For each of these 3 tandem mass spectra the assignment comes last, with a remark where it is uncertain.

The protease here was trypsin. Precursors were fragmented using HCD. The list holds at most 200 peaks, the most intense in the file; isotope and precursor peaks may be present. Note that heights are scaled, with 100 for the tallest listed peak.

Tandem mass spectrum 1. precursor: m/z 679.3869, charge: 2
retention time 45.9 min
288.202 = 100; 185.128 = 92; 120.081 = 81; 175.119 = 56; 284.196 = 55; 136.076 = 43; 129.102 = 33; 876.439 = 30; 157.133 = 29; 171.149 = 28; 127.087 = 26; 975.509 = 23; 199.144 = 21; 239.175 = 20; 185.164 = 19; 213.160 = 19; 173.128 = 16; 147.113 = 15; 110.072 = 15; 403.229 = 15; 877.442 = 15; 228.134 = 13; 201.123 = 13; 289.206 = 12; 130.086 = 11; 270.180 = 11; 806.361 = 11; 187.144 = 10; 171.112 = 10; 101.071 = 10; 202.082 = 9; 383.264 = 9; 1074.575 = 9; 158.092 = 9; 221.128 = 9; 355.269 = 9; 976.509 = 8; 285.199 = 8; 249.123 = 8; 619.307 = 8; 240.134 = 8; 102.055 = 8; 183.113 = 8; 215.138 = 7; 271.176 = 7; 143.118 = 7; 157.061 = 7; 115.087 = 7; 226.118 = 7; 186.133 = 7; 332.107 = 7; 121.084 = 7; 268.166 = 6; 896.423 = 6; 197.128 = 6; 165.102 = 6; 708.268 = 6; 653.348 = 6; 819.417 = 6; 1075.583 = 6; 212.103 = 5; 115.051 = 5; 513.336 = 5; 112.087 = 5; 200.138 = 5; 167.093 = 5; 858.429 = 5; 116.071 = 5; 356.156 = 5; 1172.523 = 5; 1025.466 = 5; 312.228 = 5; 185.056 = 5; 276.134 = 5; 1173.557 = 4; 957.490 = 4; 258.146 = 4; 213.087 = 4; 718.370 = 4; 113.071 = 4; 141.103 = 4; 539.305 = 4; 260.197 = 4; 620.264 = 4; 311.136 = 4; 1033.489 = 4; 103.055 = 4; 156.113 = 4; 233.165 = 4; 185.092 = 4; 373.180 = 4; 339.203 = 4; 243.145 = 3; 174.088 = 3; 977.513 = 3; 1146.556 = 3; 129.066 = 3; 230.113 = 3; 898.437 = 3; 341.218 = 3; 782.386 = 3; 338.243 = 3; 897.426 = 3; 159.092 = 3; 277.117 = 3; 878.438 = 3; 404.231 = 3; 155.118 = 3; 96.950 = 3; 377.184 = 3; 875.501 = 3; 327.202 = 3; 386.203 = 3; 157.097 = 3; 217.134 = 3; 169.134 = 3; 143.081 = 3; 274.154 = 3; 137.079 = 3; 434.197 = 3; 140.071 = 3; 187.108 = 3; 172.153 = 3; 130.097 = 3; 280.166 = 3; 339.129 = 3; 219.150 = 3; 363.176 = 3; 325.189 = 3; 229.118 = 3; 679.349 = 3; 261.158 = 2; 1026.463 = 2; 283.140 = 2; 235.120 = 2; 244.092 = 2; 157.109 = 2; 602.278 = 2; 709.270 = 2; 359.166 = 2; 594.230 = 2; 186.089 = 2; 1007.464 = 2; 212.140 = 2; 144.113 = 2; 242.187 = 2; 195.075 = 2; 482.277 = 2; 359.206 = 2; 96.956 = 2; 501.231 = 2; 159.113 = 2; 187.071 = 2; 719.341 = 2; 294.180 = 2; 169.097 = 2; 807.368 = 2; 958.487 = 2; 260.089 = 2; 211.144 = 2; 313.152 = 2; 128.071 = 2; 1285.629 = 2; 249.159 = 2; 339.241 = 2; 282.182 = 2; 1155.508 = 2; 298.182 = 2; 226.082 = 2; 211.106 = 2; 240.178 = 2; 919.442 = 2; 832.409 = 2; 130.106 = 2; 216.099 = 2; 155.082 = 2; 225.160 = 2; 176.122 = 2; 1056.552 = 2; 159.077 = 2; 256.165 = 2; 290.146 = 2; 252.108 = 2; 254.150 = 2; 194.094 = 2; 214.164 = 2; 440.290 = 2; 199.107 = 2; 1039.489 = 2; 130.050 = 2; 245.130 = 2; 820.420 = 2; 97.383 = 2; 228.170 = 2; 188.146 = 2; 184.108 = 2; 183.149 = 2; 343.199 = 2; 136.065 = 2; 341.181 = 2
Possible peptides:
* LAVVVGTVTDDIR [0.55]
* IAVVVGSITDDIR [0.25]
* IAVVVGTVTDDIR [0.20]
Marked peaks (first sequence):
112.087	immonium R-NH3
157.109	y1-H2O
157.133	a2
158.092	y1-NH3
175.119	y1
176.122	y1 isotope
185.128	b2
186.133	b2 isotope
240.134	int. VGT-H2O
256.165	int. VVG
258.146	int. VGT
270.180	int. AVV
271.176	y2-NH3
284.196	b3
285.199	b3 isotope
288.202	y2
289.206	y2 isotope
332.107	int. TDD
355.269	a4
383.264	b4
386.203	y3-NH3
403.229	y3
404.231	y3 isotope
501.231	y4-NH3
602.278	y5-NH3
619.307	y5
718.370	y6
819.417	y7
820.420	y7 isotope
858.429	y8-H2O
876.439	y8
877.442	y8 isotope
878.438	y8 2nd isotope
957.490	y9-H2O
958.487	y9-H2O isotope
975.509	y9
976.509	y9 isotope
977.513	y9 2nd isotope
1074.575	y10
1075.583	y10 isotope

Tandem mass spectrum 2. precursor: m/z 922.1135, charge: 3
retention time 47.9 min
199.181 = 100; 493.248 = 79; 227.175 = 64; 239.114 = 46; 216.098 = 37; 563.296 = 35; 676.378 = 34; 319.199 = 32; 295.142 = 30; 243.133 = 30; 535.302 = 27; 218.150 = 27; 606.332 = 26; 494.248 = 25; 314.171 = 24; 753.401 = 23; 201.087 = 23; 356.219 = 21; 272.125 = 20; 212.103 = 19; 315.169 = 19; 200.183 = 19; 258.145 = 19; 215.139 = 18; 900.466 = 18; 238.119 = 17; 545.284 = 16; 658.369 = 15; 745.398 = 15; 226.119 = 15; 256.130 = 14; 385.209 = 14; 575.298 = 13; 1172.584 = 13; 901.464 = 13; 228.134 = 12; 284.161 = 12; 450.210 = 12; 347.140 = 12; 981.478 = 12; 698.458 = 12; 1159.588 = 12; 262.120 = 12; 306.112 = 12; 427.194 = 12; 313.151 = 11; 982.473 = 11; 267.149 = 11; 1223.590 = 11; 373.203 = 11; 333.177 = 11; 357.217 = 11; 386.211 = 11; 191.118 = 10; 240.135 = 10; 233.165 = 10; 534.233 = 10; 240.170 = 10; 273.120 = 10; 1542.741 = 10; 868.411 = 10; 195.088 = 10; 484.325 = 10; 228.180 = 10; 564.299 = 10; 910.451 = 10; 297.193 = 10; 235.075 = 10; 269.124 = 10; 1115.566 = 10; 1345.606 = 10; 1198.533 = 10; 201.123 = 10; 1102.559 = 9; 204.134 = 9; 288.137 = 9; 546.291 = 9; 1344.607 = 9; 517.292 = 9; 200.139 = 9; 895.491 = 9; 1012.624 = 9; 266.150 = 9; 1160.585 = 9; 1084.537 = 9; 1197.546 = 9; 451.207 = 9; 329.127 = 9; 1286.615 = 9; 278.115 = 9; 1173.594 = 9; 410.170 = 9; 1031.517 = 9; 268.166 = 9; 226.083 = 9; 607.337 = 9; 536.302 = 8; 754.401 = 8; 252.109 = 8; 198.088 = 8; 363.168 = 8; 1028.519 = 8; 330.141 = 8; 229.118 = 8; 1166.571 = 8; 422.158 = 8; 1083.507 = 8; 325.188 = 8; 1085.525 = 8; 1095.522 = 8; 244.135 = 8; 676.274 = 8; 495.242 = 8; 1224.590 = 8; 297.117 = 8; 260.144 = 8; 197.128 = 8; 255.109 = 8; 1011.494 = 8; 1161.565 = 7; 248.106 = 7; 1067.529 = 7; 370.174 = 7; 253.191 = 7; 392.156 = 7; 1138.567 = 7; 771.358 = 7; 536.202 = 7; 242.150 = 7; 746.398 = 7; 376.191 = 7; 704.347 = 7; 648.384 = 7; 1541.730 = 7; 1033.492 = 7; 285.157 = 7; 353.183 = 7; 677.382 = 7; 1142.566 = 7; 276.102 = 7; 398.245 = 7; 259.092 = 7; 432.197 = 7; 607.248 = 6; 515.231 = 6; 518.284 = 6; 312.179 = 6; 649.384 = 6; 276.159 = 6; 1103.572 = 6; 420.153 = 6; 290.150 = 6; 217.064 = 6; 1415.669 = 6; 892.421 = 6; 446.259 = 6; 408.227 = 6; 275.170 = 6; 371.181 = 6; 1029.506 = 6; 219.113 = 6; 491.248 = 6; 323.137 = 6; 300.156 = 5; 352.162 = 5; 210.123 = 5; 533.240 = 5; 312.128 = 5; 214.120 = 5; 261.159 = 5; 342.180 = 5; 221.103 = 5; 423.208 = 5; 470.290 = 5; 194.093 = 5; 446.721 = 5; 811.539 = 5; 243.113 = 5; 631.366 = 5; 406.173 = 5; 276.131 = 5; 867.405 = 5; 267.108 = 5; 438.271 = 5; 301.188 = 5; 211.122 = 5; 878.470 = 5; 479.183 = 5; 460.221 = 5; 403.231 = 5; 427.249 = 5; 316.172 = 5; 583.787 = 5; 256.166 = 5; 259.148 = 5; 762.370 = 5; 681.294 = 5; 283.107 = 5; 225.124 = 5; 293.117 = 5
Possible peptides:
* HTGPGILSM[+15.9949]ANAGPGTNGSQFFIC[+71.0371]TAK [0.90]
Marked peaks:
200.139	y2-H2O
201.123	y2-NH3
211.122	a2
212.103	int. GPG
218.150	y2
221.103	b2-H2O
226.119	int. AGP
238.119	y4-H2O++
239.114	b2
255.109	int. GTN-H2O
256.130	int. TGP
268.166	int. PGI
273.120	int. GTN
301.188	y3-H2O
306.112	int. SM[+15.9949]A
313.151	int. TGPG
319.199	y3
325.188	int. GPGI
329.127	int. C[+71.0371]TA-H2O
330.141	int. GTNG
347.140	int. C[+71.0371]TA
363.168	int. SQF
370.174	int. PGTN
373.203	b8-H2O++
408.227	int. FFI
420.153	int. SM[+15.9949]AN
427.194	int. PGTNG
432.197	b5-H2O
446.721	b9-H2O++
450.210	b5
460.221	int. IC[+71.0371]TA
491.248	b10++
493.248	y4
494.248	y4 isotope
535.302	a6
536.302	a6 isotope
545.284	b6-H2O
546.291	b6-H2O isotope
563.296	b6
564.299	b6 isotope
583.787	b12++
606.332	y5
607.337	y5 isotope
648.384	a7
658.369	b7-H2O
676.378	b7
677.382	b7 isotope
745.398	b8-H2O
746.398	b8-H2O isotope
753.401	y6
754.401	y6 isotope
762.370	y14-H2O++
892.421	y17++
900.466	y7
901.464	y7 isotope
910.451	b9
981.478	b10
982.473	b10 isotope
1011.494	y8-NH3
1028.519	y8
1067.529	a11
1095.522	b11
1115.566	y9
1138.567	a12
1159.588	b13-CH4SO
1160.585	b13-CH4SO isotope
1166.571	b12
1172.584	y10
1173.594	y10 isotope
1223.590	b13
1224.590	b13 isotope
1286.615	y11
1541.730	y14
1542.741	y14 isotope

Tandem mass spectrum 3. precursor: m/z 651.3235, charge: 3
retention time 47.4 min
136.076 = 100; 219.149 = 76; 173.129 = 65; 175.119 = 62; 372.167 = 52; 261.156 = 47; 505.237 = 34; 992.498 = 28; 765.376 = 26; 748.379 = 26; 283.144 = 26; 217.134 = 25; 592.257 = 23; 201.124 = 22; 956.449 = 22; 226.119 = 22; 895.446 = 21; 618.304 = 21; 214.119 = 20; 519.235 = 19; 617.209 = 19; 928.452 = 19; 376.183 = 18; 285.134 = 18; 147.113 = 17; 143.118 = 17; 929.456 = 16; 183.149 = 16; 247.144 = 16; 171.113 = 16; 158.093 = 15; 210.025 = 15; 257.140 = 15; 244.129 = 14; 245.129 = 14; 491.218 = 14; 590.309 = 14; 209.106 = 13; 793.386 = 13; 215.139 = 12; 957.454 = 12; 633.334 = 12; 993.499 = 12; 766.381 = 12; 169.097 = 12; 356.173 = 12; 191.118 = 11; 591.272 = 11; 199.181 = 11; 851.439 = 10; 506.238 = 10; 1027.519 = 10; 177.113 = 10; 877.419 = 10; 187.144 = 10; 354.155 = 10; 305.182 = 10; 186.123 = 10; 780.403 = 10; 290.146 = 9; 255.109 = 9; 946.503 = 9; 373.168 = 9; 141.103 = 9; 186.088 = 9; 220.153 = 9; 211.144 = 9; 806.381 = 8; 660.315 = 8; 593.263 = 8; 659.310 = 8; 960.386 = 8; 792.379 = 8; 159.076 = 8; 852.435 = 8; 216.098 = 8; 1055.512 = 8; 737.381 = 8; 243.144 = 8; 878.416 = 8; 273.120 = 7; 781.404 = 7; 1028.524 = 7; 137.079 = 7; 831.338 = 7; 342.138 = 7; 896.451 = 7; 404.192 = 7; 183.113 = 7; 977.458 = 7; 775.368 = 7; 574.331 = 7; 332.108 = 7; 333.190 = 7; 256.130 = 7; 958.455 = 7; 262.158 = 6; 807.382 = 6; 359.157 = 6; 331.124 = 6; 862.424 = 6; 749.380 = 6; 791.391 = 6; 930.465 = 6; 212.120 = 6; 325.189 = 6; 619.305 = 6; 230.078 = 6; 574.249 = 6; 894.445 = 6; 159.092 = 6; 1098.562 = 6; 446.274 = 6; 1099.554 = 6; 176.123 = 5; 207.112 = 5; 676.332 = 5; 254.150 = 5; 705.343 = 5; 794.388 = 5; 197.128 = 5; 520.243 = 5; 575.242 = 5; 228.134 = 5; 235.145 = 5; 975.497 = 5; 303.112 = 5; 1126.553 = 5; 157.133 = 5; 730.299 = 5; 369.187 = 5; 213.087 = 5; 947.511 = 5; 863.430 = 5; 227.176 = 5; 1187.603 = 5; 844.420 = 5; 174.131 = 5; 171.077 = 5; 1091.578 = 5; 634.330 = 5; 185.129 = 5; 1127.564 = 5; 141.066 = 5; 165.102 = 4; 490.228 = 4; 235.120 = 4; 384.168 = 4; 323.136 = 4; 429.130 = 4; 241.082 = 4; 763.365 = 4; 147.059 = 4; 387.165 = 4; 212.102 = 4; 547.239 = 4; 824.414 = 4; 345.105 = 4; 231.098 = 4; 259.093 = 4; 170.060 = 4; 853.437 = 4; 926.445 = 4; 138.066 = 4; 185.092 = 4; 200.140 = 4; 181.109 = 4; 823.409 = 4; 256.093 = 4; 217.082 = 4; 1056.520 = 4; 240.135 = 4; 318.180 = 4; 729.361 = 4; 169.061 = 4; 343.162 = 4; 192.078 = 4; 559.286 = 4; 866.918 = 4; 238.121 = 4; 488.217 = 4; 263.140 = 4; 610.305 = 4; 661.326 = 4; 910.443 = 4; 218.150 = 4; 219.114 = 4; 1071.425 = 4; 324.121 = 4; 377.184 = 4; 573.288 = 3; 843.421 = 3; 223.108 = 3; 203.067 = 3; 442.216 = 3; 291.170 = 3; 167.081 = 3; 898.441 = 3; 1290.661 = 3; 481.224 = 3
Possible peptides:
* FVYAHFPINASITN[+0.9840]DNK [0.98]
Marked peaks:
136.076	immonium Y
137.079	immonium Y isotope
147.113	y1
219.149	a2
220.153	a2 isotope
243.144	y2-H2O
244.129	y2-NH3
247.144	b2
255.109	int. NAS-H2O
261.156	y2
262.158	y2 isotope
273.120	int. NAS
325.189	int. PIN
332.108	int. TN[+0.9840]D
345.105	int. N[+0.9840]DN
356.173	int. AHF
359.157	y3-NH3
372.167	int. YAH
373.168	int. YAH isotope
376.183	y3
377.184	y3 isotope
519.235	int. YAHF
520.243	int. YAHF isotope
574.249	y5-H2O
590.309	a5
592.257	y5
593.263	y5 isotope
618.304	b5
619.305	b5 isotope
705.343	y6
737.381	a6
763.365	y14-NH3++
765.376	b6
766.381	b6 isotope
792.379	y7
844.420	b7-H2O
862.424	b7
863.430	b7 isotope
894.445	y16-NH3++
947.511	a8
975.497	b8
977.458	y9
1187.603	y11